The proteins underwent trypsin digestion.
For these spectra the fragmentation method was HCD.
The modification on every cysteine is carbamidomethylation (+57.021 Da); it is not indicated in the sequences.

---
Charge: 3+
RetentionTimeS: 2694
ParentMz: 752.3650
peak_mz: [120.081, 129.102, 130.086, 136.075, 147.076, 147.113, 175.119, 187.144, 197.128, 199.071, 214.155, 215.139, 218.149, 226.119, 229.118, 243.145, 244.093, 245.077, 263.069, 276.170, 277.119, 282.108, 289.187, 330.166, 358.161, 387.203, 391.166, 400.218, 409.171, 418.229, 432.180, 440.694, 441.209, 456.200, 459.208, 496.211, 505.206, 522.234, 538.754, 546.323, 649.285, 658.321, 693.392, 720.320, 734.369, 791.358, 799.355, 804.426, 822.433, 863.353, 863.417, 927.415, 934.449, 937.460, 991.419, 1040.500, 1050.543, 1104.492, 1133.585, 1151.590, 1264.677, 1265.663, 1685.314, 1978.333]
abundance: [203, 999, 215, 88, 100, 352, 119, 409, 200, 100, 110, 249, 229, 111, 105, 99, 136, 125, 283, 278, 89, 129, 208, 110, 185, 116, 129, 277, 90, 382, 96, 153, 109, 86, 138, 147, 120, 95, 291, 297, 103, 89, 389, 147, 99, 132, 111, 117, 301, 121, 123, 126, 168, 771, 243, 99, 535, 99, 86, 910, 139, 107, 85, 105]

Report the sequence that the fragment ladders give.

The uncharged mass of the precursor at m/z 752.3650 (3+) is 2254.073 Da.

y series, read from the C-terminus, beginning at water plus a proton (19.018):
y1 147.113: +128.095 = K
y2 218.149: +71.036 = A
y3 289.187: +71.038 = A
y4 418.229: +129.042 = E
y5 546.323: +128.094 = K
y6 693.392: +147.069 = F
y7 822.433: +129.041 = E
y8 937.460: +115.027 = D
y9 1050.543: +113.083 = L/I
y10 1151.590: +101.047 = T
y11 1264.677: +113.087 = L/I
MH+ exceeds the last y ion by 990.40, corresponding to an unread stretch

b series from the N-terminal end, starting value H+ (1.007):
b2 263.069: +262.062 = a mass that would fit D + M(+15.99), or M + M
b3 391.166: +128.097 = K
b4 505.206: +114.040 = N
b? 863.353: +358.147 = an unread stretch
b? 991.419: +128.066 = Q
b? 1104.492: +113.073 = L/I

From these steps alone: [262.062 Da]KN[358.147 Da]QLTLDEFKEAAK. L stands for leucine or isoleucine, which have the same mass.

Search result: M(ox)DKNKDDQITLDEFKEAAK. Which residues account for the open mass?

Gap 262.062 -> M(ox)D (262.062)
Gap 358.147 -> KDD (358.149)
Its calculated mass is 2254.079 Da, and the precursor gives 2254.073.

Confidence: 0.99
Assignments: 147.113 [y1] | 218.149 [y2] | 289.187 [y3] | 418.229 [y4] | 546.323 [y5] | 693.392 [y6] | 822.433 [y7] | 937.460 [y8] | 1050.543 [y9] | 1151.590 [y10] | 1264.677 [y11] | 263.069 [b2] | 391.166 [b3] | 505.206 [b4] | 863.353 [b7] | 432.180 [b7^2] | 991.419 [b8] | 496.211 [b8^2] | 1104.492 [b9] | 129.102 [y1-H2O] | 130.086 [y1-NH3] | 400.218 [y4-H2O] | 804.426 [y7-H2O] | 1133.585 [y10-H2O] | 199.071 [b2-CH4SO] | 441.209 [b4-CH4SO] | 799.355 [b7-CH4SO] | 927.415 [b8-CH4SO] | 1040.500 [b9-CH4SO] | 187.144 [int IT-CO] | 197.128 [int IT-H2O] | 215.139 [int IT] | 229.118 [int LD] | 243.145 [int KN] | 244.093 [int DQ] | 245.077 [int DE] | 276.170 [int FK] | 277.119 [int EF] | 330.166 [int TLD] | 358.161 [int LDE] | 459.208 [int TLDE] | 120.081 [imm(F)]